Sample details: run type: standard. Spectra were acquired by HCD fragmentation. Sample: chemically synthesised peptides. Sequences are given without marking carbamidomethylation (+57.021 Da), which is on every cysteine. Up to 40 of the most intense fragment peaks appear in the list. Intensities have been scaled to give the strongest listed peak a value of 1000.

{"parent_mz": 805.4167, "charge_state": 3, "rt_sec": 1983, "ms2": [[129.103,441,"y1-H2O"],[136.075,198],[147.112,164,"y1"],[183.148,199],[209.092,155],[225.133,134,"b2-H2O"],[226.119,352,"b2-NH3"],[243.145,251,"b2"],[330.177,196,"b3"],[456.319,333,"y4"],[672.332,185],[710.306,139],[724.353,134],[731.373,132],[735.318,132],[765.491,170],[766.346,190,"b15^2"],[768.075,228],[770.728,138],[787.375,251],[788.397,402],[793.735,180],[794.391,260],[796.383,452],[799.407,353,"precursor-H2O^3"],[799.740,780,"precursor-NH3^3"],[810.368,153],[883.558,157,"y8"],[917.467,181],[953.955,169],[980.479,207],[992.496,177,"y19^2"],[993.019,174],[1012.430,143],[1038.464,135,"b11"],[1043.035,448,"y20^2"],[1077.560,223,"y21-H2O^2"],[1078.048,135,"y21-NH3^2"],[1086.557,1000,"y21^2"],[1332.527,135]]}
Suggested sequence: NKSTSSAMSGSHQDLSVIQPIVK
Reliability: 0.90
Modifications: none | Theoretical neutral mass: 2413.2271 Da | Mass error: +0.5 ppm | Residues whose order the peaks leave open: N1-K2, S5-S11, H12-L15, S16-Q19, P20-V22